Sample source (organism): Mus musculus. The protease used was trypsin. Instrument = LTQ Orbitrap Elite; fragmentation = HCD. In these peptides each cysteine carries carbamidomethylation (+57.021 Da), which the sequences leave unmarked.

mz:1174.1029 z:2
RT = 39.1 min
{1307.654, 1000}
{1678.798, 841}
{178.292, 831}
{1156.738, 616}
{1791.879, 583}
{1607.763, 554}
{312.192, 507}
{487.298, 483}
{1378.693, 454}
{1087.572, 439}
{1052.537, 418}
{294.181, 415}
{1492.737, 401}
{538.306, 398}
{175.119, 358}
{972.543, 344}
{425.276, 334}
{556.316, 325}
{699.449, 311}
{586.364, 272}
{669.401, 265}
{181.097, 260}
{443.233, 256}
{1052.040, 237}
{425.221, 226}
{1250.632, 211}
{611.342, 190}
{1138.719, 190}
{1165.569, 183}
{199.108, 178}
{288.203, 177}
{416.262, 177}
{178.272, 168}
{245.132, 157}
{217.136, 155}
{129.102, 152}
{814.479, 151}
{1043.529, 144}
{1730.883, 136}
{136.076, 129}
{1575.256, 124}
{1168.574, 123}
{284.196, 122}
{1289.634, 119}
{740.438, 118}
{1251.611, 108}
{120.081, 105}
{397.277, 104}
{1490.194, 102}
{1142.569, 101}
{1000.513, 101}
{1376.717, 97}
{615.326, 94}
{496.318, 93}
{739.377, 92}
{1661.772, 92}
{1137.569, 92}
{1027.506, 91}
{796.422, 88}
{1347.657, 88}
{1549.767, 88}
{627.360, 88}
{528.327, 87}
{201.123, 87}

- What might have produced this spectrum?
  MLPTIIADNAGYDSADLVAQLR
How sure: firm, 99%

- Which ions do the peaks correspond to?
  [(1307.65, "y12"), (1678.80, "y16"), (1791.88, "y17"), (1607.76, "y15"), (312.19, "int(LPT)"), (487.30, "y4"), (1378.69, "y13"), (1087.57, "y10"), (1052.54, "y20++ iso1"), (294.18, "int(LPT-H2O)"), (1492.74, "y14"), (538.31, "b5-H2O"), (175.12, "y1"), (972.54, "y9"), (425.28, "int(LPTI)"), (556.32, "b5"), (699.45, "y6"), (586.36, "y5"), (669.40, "b6"), (181.10, "int(PT-H2O)"), (443.23, "b4"), (1052.04, "y20++"), (425.22, "b4-H2O"), (1250.63, "y11"), (611.34, "int(PTIIAD)"), (199.11, "int(PT)"), (288.20, "y2"), (416.26, "y3"), (245.13, "b2"), (217.14, "a2"), (814.48, "y7"), (1043.53, "y20-NH3++"), (136.08, "imm Y"), (284.20, "int(LVA)"), (1289.63, "y12-H2O"), (740.44, "b7"), (1661.77, "y16-NH3")]

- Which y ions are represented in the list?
  y1, y2, y3, y4, y5, y6, y7, y9, y10, y11, y12, y13, y14, y15, y16, y17 and y20.

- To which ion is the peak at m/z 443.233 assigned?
  Assignment for m/z 443.233: b4, i.e. the first 4 residues (MLPT), charge 1+.